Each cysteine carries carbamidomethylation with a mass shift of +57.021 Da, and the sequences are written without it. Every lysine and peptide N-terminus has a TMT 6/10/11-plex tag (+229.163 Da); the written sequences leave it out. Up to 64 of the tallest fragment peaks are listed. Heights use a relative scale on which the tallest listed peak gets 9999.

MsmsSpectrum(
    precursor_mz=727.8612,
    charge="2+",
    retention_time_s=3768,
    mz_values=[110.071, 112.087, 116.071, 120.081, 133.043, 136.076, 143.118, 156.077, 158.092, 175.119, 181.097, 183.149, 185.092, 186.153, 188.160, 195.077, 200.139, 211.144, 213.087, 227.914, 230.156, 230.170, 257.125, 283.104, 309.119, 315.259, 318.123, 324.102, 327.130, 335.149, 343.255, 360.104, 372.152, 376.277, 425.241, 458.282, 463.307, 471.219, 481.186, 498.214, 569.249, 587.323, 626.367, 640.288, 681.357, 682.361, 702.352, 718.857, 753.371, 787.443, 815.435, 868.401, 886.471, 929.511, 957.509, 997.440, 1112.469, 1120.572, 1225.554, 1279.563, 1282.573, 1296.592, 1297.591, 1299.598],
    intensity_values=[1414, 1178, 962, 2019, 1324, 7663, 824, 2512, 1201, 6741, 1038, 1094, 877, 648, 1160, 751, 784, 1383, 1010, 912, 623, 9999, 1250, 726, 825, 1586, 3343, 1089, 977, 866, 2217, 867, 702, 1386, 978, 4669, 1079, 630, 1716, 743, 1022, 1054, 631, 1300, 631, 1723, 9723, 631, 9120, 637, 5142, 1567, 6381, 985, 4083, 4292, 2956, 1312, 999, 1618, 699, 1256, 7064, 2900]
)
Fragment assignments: 175.119 y1 | 335.149 y2 | 498.214 y3 | 569.249 y4 | 640.288 y5 | 753.371 y6 | 868.401 y7 | 997.440 y8 | 1112.469 y9 | 343.255 b1 | 458.282 b2 | 587.323 b3 | 702.352 b4 | 815.435 b5 | 886.471 b6 | 957.509 b7 | 1120.572 b8 | 158.092 y1-NH3 | 318.123 y2-NH3 | 481.186 y3-NH3 | 315.259 a1 | 787.443 a5 | 929.511 a7 | 718.857 p-H2O(2+) | 324.102 internal-YC | 360.104 internal-DED | 112.087 imm(R-NH3) | 133.043 imm(C(cam)) | 136.076 imm(Y) | 230.170 intact tag
ID: LDEDLAAYCR 0.99
Mods: only the fixed ones
Elemental formula: C59[13C]4H100N15[15N]O21S
Matched intensity: 68%
Bonds covered: 9 of 9
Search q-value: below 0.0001
Species: Homo sapiens
Observed mass: 1453.708 Da
Order not fixed by the main ion series: none

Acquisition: The sample is from Homo sapiens. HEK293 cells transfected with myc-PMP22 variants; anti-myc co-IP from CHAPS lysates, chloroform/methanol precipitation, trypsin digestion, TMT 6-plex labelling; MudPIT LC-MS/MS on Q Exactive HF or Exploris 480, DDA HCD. Recorded for this sample: strain: HEK293; material: cell lysate; treatment: anti-myc co-immunoprecipitation (PMP22 bait); extract: anti-myc immunoprecipitate; method: TMT 6-plex, MudPIT LC-MS/MS. Enzymatic digestion was performed using trypsin. Ion dissociation was performed by HCD.